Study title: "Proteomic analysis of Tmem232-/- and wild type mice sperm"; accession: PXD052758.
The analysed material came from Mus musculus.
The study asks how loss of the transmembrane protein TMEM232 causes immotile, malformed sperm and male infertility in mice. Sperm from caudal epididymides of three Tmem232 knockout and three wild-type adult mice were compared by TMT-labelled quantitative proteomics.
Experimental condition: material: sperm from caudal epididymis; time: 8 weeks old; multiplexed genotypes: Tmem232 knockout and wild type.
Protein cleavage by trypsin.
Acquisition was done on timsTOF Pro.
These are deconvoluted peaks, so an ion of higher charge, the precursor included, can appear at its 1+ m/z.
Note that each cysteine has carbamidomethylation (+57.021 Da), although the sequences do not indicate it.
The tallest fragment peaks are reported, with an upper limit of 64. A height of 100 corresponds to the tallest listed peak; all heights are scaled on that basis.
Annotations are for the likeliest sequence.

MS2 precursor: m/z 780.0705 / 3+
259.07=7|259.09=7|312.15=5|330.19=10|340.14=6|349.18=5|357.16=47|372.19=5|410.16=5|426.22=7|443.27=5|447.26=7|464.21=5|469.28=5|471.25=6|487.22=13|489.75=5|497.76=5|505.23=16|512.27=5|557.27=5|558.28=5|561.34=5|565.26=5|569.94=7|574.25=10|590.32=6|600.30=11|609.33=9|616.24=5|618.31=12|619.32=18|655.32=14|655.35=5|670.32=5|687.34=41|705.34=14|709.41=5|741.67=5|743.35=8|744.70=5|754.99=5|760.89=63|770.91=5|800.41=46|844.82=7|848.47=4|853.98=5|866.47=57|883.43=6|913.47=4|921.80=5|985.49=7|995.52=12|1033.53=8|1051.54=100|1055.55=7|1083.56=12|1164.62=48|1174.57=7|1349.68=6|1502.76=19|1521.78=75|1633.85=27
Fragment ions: 259.09 [b2], 357.16 [internal PCV], 447.26 [internal VFLS], 487.22 [b4-18], 497.76 [y9^2+], 505.23 [b4], 590.32 [a5], 600.30 [b5-18], 609.33 [y5], 618.31 [b5], 655.32 [internal PCVLGQ], 687.34 [b6-18], 705.34 [b6], 760.89 [y14^2+], 800.41 [b7-18], 866.47 [y8], 1033.53 [y10-18], 1051.54 [y10], 1164.62 [y11], 1174.57 [b10], 1502.76 [y14-18], 1633.85 [y15]
What it could be:
  EEVFLSIPCVLGQSGITDFVK (confidence 99%)
Molecular formula: C106H168N24O33S; Calculated mass: 2337.1926 Da; Matched intensity: 64%; Cleavages seen: 10 of 20; Protein: L-lactate dehydrogenase C chain (Ldhc, P00342); Taxon: Mus musculus; Measured neutral mass: 2337.190 Da; Order taken from the database: V3-F4, P8-V10, S14-I16, T17-K21